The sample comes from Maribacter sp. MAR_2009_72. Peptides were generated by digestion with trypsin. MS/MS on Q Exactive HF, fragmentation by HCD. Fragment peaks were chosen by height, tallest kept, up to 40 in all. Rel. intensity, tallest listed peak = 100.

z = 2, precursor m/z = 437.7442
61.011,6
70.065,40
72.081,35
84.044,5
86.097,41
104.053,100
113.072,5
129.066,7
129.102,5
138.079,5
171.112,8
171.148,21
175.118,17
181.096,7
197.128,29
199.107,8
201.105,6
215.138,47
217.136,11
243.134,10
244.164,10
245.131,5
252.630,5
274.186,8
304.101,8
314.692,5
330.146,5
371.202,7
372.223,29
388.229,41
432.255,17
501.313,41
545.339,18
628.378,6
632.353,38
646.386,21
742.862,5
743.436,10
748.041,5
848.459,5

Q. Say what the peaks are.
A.
  104.053 imm(M)
  215.138 a2
  388.229 y3
  501.313 y4
  86.097 imm(L/I)
  632.353 y5
  72.081 imm(V)
  175.118 y1
  217.136 IM-CO internal
  243.134 b2
  274.186 y2
  371.202 y3-NH3
  245.131 IM internal
  84.044 imm(E-H2O)

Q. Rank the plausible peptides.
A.
#1 EIMLNVR (confidence 98%)

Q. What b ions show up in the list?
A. b2.

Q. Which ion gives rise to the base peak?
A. At m/z 104.053: imm(M), corresponding to the immonium ion of methionine.

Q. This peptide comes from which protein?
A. Na(+)-translocating NADH-quinone reductase subunit F (nqrF, A0ABY0U1D3, Maribacter dokdonensis), residues 235 to 241; the same sequence is also encoded elsewhere (other genes: 1).